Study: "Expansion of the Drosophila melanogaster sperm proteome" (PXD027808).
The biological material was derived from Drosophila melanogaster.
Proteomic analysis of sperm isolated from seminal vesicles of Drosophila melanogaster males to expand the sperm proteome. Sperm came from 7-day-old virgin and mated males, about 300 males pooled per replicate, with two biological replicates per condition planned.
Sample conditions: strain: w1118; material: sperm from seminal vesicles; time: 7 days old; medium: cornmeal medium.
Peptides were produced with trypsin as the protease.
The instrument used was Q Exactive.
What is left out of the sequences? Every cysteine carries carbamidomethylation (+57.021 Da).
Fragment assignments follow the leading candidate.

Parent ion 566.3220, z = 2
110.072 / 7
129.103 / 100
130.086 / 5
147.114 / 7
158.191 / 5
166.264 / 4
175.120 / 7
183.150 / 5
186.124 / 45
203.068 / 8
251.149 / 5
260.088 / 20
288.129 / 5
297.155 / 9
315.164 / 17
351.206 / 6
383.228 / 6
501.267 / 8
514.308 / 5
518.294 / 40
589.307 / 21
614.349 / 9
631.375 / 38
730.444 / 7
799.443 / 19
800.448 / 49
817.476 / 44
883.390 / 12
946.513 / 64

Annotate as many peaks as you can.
[(147.114, "y1"), (518.294, "y5"), (631.375, "y6"), (730.444, "y7"), (817.476, "y8"), (946.513, "y9"), (186.124, "b2"), (315.164, "b3"), (501.267, "b5"), (614.349, "b6"), (129.103, "y1-H2O"), (130.086, "y1-NH3"), (800.448, "y8-NH3"), (297.155, "b3-H2O")]

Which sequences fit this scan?
GKESVIGQSVK
Est. probability: 99%